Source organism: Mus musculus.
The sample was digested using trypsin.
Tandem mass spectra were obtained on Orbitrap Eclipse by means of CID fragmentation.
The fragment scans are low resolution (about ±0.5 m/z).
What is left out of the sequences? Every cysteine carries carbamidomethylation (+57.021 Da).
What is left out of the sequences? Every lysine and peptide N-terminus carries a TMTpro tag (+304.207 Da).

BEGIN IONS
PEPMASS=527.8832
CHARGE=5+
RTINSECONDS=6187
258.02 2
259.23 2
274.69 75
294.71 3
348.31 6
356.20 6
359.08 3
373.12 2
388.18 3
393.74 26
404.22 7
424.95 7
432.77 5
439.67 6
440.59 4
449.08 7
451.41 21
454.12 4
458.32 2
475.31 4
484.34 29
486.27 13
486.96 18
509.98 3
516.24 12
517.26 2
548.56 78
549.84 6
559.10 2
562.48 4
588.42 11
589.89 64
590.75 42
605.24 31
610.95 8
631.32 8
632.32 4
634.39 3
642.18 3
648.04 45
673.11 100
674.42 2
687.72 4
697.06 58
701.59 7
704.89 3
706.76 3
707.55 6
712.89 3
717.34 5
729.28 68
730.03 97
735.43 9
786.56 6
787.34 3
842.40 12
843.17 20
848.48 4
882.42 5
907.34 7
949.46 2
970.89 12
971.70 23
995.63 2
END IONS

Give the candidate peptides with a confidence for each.
VLGFCHYYLPEEQFPK 99%

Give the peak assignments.
673.11 = b8(2+), 548.56 = y2, 274.69 = y2(2+), 729.28 = b9(2+), 589.89 = y7(2+), 451.41 = y1, 842.40 = b11(2+), 970.89 = b13(2+), 404.22 = b1

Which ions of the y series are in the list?
y1, y2 and y7.

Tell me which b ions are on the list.
b1, b8, b9, b11 and b13.

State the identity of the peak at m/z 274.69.
The identity of the m/z 274.69 peak is y2(2+): the last 2 residues (PK), charge 2+.